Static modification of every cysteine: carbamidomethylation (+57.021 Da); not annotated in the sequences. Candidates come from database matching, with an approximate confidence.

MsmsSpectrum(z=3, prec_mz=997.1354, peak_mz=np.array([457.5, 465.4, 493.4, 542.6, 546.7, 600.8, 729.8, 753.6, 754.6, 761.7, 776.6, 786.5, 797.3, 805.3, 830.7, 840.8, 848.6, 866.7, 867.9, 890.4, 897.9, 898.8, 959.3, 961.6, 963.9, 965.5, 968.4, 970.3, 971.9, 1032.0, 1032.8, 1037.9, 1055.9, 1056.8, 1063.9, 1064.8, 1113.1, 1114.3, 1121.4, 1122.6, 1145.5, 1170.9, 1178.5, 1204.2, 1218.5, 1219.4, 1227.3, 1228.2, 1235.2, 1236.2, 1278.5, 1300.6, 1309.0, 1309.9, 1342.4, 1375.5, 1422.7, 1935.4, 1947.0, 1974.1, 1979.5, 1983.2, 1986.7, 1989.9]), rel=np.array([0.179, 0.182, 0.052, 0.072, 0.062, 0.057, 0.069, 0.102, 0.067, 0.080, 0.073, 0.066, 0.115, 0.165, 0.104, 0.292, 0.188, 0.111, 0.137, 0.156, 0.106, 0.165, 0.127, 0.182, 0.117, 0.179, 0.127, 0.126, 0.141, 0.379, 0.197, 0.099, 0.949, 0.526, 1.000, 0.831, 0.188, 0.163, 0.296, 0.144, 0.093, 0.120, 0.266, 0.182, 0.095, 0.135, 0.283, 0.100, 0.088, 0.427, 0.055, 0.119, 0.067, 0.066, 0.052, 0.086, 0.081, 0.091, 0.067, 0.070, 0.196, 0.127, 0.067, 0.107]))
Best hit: (+26)-TDMFNNDPSFVSSPHSTGIPGSM(ox)RPLR
ID confidence: 0.50
Alternatives: (+26)-TDM(ox)FNNDPSFVSSPHSTGIPGSMRPLR 0.20
Observed mass: 2988.384 Da
Matched peaks, taking the likeliest candidate:
465.4 y8^2+
600.8 y11^2+
761.7 y14^2+
805.3 y15^2+
848.6 y16^2+
897.9 y17^2+
971.9 y18^2+
1063.9 y20^2+
1121.4 y21^2+
1235.2 y23^2+
1309.0 y24^2+
1422.7 y26-H2O^2+
965.5 b18-H2O^2+
1178.5 b10-NH3 or y22^2+

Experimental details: In terms of species, the sample is from Arabidopsis thaliana. The protease used was trypsin. Measurements were performed with LTQ Orbitrap Velos as the instrument. Low-resolution MS/MS; allow 0.5 m/z on fragment masses.